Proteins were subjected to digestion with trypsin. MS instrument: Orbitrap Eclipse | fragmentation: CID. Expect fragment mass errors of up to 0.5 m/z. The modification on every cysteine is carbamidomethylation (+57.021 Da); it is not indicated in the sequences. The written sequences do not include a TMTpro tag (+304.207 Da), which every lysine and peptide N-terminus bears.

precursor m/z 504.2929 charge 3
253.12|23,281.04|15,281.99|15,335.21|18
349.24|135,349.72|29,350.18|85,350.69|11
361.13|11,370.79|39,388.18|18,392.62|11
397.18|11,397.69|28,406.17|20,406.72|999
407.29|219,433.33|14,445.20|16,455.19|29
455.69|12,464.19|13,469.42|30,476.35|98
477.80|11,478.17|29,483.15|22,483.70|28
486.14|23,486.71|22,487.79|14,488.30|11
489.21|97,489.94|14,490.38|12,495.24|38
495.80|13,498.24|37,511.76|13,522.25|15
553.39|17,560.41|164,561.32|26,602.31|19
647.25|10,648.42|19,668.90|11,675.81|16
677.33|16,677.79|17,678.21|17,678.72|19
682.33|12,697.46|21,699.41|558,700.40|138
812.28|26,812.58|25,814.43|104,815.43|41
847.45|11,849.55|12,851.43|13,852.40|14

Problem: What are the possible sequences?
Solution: ALAHDPITVNR [99%]

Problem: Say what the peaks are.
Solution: {"b5++": 406.72, "y6+": 699.41, "b3+": 560.41, "y6+ 13C": 700.40, "b4++": 349.24, "y7+": 814.43, "y8++": 476.35, "y4+ or b2+": 489.21, "y7+ 13C": 815.43, "b6++": 455.19, "b5-H2O++": 397.69, "b3+ 13C": 561.32, "b5+": 812.28, "b4+": 697.46}

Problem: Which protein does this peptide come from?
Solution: DUF3263 domain-containing protein (KY5_3678c, A0A291QB14), residues 66 to 76.

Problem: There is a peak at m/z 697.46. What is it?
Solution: The ion observed at m/z 697.46 is b4+. It represents the first 4 residues (ALAH), charge 1+.

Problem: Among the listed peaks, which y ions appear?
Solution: y6, y7 and y8.